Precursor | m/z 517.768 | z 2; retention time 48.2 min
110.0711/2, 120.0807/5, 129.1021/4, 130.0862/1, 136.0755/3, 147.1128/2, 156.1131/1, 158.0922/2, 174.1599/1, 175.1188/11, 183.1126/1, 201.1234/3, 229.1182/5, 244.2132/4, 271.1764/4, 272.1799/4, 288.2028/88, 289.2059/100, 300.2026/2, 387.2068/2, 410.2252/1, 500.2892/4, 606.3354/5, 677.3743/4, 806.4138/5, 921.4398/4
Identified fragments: 175.1188 (y1 +R); 606.3354 (y5); 677.3743 (y6 +A); 806.4138 (y7 +E); 921.4398 (y8 +D); 229.1182 (b2 +LD); 158.0922 (y1-NH3); 201.1234 (a2); 120.0807 (immonium F)
Ranking:
1) LDEAGFQVR | 99%
Protein's organism: Entamoeba histolytica
Observed mass: 1033.521 Da
Residues the ladder does not order: G5-V8

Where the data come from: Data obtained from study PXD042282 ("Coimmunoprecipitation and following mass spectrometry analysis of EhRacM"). The sample was obtained from Entamoeba histolytica HM-1:IMSS. The sample: strain: HM-1:IMSS; material: trophozoites; genotype: empty vector (pEhEx-HA mock); treatment: DSP crosslinking; medium: BIS medium; extract: anti-HA co-immunoprecipitation eluate. The enzyme used for digestion was trypsin. The instrument in this experiment was Orbitrap Fusion Lumos.